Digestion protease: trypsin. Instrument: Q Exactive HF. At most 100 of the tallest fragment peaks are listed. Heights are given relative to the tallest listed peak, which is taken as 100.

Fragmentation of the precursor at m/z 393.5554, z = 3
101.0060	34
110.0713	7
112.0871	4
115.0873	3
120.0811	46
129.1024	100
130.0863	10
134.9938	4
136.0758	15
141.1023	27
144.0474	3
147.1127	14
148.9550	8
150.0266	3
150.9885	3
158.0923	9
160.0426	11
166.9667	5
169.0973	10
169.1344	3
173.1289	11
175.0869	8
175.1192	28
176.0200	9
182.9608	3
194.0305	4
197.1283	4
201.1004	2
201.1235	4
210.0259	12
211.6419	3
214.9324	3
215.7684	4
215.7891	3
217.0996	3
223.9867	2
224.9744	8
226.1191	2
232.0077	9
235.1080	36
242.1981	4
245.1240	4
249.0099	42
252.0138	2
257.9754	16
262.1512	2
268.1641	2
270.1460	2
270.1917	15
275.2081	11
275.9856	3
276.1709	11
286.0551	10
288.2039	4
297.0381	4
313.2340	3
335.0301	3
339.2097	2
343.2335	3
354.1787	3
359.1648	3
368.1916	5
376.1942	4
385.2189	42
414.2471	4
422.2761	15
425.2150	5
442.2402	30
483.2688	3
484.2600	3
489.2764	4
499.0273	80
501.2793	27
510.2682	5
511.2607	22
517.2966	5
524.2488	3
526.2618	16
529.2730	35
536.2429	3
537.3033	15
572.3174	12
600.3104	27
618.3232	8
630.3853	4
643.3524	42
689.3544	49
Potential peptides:
- RLDGSLDFKK - 0.99
Calculated mass: 1177.6455 Da | Mass error: -1.0 ppm | Matched intensity: 37% | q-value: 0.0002 | Measured neutral mass: 1177.644 Da | Order taken from the database: R1-L2
Interpreted peaks: 112.09 immonium R-NH3 | 120.08 immonium F | 129.10 y1-H2O | 130.09 y1-NH3 | 147.11 y1 | 211.64 y3^2 | 242.20 a2 | 270.19 b2 | 275.21 y2 | 368.19 b3-NH3 | 385.22 b3 | 414.25 a4 | 422.28 y3 | 425.22 b4-NH3 | 442.24 b4 | 501.28 a5 | 511.26 b5-H2O | 529.27 b5 | 537.30 y4